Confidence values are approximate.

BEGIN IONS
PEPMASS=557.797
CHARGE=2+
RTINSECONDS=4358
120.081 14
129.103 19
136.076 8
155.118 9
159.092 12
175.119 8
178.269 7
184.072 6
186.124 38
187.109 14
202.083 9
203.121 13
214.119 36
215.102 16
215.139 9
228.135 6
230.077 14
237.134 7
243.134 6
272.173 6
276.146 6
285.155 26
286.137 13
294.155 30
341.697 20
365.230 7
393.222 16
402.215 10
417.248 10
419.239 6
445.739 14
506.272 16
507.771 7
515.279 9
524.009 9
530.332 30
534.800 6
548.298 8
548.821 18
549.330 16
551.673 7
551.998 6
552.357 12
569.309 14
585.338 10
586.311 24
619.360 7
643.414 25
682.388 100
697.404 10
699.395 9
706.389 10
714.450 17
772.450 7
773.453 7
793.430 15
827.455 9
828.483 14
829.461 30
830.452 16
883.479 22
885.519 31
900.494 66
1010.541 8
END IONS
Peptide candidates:
  NDGNAILREI (99%)
Modified residues: none; Formula: C46H79N15O17; Share of listed intensity explained: 15%; Precursor neutral mass: 1113.579 Da; Residues the ladder does not order: N1-D2, R8-I10
Fragment matches: 417.25 [y3]; 530.33 [y4]; 643.41 [y5]; 714.45 [y6]; 828.48 [y7]; 885.52 [y8]; 230.08 [b2]; 243.13 [y2-18]; 202.08 [a2]

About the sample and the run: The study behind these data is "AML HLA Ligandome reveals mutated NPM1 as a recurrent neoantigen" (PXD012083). The sample analysed here came from Homo sapiens. Conditions of this sample: clinical group: acute myeloid leukemia; extract: HLA-bound peptides (immunoprecipitation). These peptides were analyzed without prior protease digestion. Precursors were fragmented using HCD.